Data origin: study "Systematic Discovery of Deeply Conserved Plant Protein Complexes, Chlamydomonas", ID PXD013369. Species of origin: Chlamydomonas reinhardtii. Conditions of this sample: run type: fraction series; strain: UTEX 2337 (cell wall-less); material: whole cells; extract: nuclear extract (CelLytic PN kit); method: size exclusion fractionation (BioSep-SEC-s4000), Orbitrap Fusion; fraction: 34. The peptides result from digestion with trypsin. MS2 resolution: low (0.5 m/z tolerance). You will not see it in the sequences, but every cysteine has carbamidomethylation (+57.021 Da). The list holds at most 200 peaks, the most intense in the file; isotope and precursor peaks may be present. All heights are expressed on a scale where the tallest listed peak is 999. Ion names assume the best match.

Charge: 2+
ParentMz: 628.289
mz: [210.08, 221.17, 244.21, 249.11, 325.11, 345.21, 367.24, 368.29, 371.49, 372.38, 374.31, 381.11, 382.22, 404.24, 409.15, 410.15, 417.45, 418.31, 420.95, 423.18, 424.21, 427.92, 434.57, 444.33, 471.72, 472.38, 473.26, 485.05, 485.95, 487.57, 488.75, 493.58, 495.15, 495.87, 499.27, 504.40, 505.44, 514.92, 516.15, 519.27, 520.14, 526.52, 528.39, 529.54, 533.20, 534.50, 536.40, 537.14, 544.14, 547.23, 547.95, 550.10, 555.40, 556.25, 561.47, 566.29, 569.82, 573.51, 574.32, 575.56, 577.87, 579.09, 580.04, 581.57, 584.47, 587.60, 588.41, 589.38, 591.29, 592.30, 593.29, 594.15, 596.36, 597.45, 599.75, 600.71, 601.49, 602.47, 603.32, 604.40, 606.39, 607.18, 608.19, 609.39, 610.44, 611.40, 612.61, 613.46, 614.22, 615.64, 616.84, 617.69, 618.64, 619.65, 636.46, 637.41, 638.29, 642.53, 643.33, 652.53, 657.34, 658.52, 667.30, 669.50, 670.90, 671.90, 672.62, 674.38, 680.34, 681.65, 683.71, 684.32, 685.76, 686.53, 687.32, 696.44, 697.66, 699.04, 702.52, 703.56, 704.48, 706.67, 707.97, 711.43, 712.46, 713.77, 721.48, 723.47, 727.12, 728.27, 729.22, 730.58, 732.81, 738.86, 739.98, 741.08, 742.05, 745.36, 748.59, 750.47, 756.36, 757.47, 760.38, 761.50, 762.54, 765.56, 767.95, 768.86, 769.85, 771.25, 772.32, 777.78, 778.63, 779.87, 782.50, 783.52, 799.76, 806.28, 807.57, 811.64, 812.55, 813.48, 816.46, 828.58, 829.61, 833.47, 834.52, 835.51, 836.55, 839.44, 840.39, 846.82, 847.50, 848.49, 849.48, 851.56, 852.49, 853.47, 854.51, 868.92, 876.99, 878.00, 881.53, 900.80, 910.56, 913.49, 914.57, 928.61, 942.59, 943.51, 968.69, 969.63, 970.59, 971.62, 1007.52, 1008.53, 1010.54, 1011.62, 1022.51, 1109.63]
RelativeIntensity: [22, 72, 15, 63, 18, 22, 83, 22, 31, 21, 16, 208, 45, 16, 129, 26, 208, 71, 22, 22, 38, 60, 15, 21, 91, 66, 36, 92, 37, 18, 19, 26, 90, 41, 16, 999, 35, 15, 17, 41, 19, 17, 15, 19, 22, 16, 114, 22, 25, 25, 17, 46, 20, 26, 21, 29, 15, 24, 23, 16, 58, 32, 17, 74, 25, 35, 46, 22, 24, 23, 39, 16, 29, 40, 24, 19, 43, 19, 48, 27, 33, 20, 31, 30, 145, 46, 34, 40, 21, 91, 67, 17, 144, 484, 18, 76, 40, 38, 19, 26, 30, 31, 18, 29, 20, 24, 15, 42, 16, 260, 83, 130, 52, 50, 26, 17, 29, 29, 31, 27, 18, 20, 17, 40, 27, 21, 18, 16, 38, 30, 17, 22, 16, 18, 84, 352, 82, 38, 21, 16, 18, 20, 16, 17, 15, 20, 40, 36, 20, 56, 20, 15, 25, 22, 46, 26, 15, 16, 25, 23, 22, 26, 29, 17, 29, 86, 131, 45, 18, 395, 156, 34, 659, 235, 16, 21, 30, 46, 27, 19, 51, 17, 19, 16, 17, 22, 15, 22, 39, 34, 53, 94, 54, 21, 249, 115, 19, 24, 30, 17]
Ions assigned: y6 (637.41), y8 (847.50), y9 (1007.52), y9++ (504.40), b2 (249.11), b3 (409.15), b9 (1022.51), a2 (221.17), a3 (381.11), parent-H2O++ (619.65), b3 M+1 (410.15), y6 M+1 (638.29), y9 M+1 (1008.53)
Top hit: TFCPISCGVSK
Confidence: good
PTMs: only the fixed ones | Theoretical neutral mass: 1254.5737 Da | Explained intensity: 29% | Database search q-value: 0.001 | Protein: ShKT domain-containing protein (CHLRE_04g218500v5, A0A2K3DU29) | Organism: Chlamydomonas reinhardtii | Neutral mass: 1254.563 Da | Residues whose order the peaks leave open: T1-F2, P4-I5, S6-V9, S10-K11